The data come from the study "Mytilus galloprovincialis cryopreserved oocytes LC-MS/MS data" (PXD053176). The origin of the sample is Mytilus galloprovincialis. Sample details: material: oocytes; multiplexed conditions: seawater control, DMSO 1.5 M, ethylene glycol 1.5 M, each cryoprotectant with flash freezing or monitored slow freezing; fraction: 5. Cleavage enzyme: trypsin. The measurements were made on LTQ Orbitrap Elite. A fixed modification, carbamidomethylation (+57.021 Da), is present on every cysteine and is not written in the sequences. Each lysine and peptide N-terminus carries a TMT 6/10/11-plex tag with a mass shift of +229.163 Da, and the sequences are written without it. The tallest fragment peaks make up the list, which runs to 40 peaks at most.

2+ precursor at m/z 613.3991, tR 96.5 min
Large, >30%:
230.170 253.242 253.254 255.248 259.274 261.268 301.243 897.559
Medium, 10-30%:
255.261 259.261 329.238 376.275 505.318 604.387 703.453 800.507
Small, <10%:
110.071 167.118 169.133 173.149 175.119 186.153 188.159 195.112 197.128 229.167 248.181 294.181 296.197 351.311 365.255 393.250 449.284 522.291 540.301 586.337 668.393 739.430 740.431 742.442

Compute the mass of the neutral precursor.
1224.784 Da = 2 × (m/z − 1.00728).

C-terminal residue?
K (lysine).

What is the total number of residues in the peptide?
Residues: 7.

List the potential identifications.
VPPVVEK
How sure: very high, 99%

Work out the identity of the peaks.
230.17 is whole tag; 294.18 is int. PPV; 296.20 is int. PVV; 301.24 is a1; 329.24 is b1; 376.28 is y1; 393.25 is int. PPVV; 449.28 is y6^2; 505.32 is y2; 522.29 is int. PPVVE; 604.39 is y3; 703.45 is y4; 800.51 is y5; 897.56 is y6

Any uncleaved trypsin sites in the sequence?
No, none.

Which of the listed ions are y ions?
y1, y2, y3, y4, y5 and y6.